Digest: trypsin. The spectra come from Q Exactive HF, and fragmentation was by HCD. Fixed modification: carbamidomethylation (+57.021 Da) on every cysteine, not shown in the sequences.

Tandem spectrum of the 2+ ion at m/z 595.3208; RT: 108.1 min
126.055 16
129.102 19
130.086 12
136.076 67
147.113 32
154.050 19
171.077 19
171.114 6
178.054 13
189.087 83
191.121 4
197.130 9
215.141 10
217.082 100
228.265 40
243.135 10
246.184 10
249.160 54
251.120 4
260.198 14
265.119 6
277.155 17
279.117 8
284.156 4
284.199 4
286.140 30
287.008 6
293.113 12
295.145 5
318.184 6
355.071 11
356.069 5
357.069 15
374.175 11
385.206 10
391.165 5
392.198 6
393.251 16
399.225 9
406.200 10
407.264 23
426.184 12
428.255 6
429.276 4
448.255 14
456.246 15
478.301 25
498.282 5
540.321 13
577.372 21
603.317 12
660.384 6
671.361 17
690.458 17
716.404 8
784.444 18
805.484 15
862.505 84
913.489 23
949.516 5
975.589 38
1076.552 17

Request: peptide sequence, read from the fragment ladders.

A neutral mass of 1188.627 Da follows from the precursor at m/z 595.3208 with charge 2+.

Beginning at water plus a proton (19.018), read the y ions from the C-terminus:
y1 147.113: +128.095 = K
y2 246.184: +99.071 = V
y3 393.251: +147.067 = F
y4 540.321: +147.070 = F
y5 671.361: +131.040 = M
y6 784.444: +113.083 = L/I
y7 913.489: +129.045 = E
y8 1076.552: +163.063 = Y
Gap between the last y ion and the whole peptide (MH+): 113.08 = L/I

In the b series, reading runs from the N-terminus and begins at a proton (1.007):
b2 277.155: +276.148 = a gap, perhaps L/I + Y
b3 406.200: +129.045 = E

The matching peptide is IYELMFFVK; 1188.625 Da is its calculated mass. The ladders do not distinguish L from I.

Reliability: 0.99
Ion assignments: 129.102: y1-18 | 130.086: y1-17 | 136.076: immonium Y | 147.113: y1 | 246.184: y2 | 249.160: a2 | 277.155: b2 | 374.175: int(ELM) | 393.251: y3 | 406.200: b3 | 426.184: int(MFF) | 540.321: y4 | 671.361: y5 | 784.444: y6 | 913.489: y7 | 1076.552: y8